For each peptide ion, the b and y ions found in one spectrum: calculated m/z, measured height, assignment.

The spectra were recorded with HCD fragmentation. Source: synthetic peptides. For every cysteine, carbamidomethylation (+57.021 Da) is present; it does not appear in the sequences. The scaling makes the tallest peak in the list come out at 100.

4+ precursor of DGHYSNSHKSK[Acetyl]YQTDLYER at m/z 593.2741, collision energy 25
175.12	9	y1
234.12	3	y3^2+
290.66	5	y4^2+
304.16	12	y2
310.11	10	b3
348.17	2	y5^2+
398.70	11	y6^2+
428.53	3	b11^3+
449.68	5	b8^2+
462.72	2	y7^2+
467.22	72	y3
473.18	3	b4
482.88	26	b12^3+
513.72	3	b9^2+
525.57	58	b13^3+
544.26	14	y8^2+
559.25	29	b14^3+
566.28	2	y13^3+
580.31	65	y4
597.60	100	b15^3+
633.31	10	y15^3+
635.29	17	b16^3+
642.29	12	b11^2+
687.66	11	y16^3+
695.34	86	y5
723.82	28	b12^2+
733.35	5	y17^3+
736.87	5	y11^2+
787.85	23	b13^2+
796.38	98	y6
805.40	3	y12^2+
838.38	7	b14^2+
895.89	27	b15^2+
924.44	9	y7
952.43	5	b16^2+

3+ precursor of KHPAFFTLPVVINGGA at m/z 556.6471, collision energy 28
147.08	39	y2
204.10	34	y3
266.16	16	b2
318.14	13	y4
364.70	12	b6^2+
415.22	38	b7^2+
431.22	14	y5
471.76	73	b8^2+
520.29	20	b9^2+
530.29	6	y6
569.82	62	b10^2+
581.32	15	b5
619.36	100	b11^2+
675.90	27	b12^2+
726.41	63	y8
728.39	18	b6
732.92	11	b13^2+
761.43	19	b14^2+
789.94	8	b15^2+
829.44	42	b7
942.52	65	b8
1138.64	20	b10
1237.71	17	b11

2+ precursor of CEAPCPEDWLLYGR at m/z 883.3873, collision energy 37
175.12	19	y1
232.14	16	y2
290.08	78	b2
361.12	49	b3
395.20	22	y3
508.29	20	y4
574.79	4	y9^2+
618.20	2	b5
621.37	15	y5
654.81	2	y10^2+
807.45	74	y6
922.48	22	y7
1051.52	9	y8
1148.57	100	y9
1308.60	16	y10
1405.66	55	y11
1476.69	10	y12

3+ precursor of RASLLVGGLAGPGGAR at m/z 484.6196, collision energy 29
175.12	4	y1
229.13	30	y5^2+
257.64	10	y6^2+
271.18	3	b5^2+
293.16	3	y7^2+
303.18	2	y3
320.71	5	b6^2+
349.22	14	b7^2+
360.20	10	y4
377.73	17	b8^2+
428.26	8	b4
434.27	8	b9^2+
457.25	46	y5
469.79	3	b10^2+
514.27	95	y6
541.35	40	b5
585.31	74	y7
612.86	1	y14^2+
640.41	20	b6
697.44	9	b7
698.39	5	y8
754.46	100	b8
812.44	20	y10
867.54	24	b9
911.51	2	y11
938.58	5	b10
995.60	5	b11

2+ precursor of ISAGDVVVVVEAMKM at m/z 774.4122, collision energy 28
150.06	3	y1
201.12	44	b2
272.16	2	b3
278.15	27	y2
329.18	6	b4
409.19	13	y3
444.21	27	b5
480.23	23	y4
543.28	30	b6
609.27	30	y5
610.32	7	y11^2+
638.84	4	y12^2+
642.35	23	b7
699.89	2	b14^2+
708.34	43	y6
717.87	3	y14^2+
741.41	17	b8
807.41	58	y7
840.48	12	b9
906.48	97	y8
1005.55	100	y9
1068.59	3	b11
1104.62	31	y10
1139.63	5	b12
1219.64	13	y11
1276.66	34	y12
1347.70	43	y13
1434.73	24	y14

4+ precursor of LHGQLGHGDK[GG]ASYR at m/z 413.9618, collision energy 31
175.12	16	y1
213.11	1	y3^2+
248.63	1	y4^2+
251.15	52	b2
308.17	6	b3
338.18	30	y2
369.70	1	y5^2+
372.20	6	b7^2+
400.71	1	b8^2+
425.21	100	y3
427.21	7	y6^2+
436.23	10	b4
439.22	1	b12^3+
449.23	5	y11^3+
458.23	11	b9^2+
468.23	1	y12^3+
496.25	44	y4
513.92	10	y13^3+
524.25	14	y8^2+
549.31	2	b5
606.34	5	b6
609.30	5	y10^2+
673.33	8	y11^2+
738.39	1	y5
853.42	5	y6
910.44	3	y7

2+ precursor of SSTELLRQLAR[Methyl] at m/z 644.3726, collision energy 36
175.07	13	b2
189.13	100	y1
260.17	13	y2
276.12	6	b3
329.21	5	y5^2+
373.26	13	y3
385.75	5	y6^2+
405.16	23	b4
442.30	54	y7^2+
458.25	6	b8^2+
501.31	32	y4
506.82	7	y8^2+
518.25	11	b5
557.34	7	y9^2+
600.86	6	y10^2+
631.33	2	b6
770.50	2	y6
787.43	16	b7
915.49	14	b8
1028.57	22	b9
1099.61	52	b10

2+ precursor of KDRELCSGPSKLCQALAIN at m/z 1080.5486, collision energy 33
133.06	8	y1
246.14	8	y2
400.23	8	b3
529.27	7	b4
629.81	12	b11^2+
642.36	15	b5
686.36	14	b12^2+
766.37	18	b13^2+
830.40	34	b14^2+
865.92	72	b15^2+
889.42	9	b7
902.48	8	y8
922.46	71	b16^2+
946.44	23	b8
957.98	100	b17^2+
1014.52	49	b18^2+
1130.53	15	b10
1258.62	22	b11
1371.70	7	b12

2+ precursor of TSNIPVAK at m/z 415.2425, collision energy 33
147.11	16	y1
189.09	13	b2
218.15	34	y2
303.13	6	b3
317.22	7	y3
414.27	100	y4
527.36	11	y5
641.40	15	y6
728.43	14	y7

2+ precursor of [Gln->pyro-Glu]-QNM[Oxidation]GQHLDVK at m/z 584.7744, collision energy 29
147.11	29	y1
226.08	1	b2
246.18	100	y2
361.21	16	y3
373.12	11	b3
398.72	1	y7^2+
430.14	4	b4
462.19	2	b8^2+
472.24	6	y8^2+
474.29	11	y4
558.20	3	b5
611.35	18	y5
695.26	11	b6
739.41	2	y6
796.43	8	y7
808.34	7	b7
923.37	56	b8
1022.44	10	b9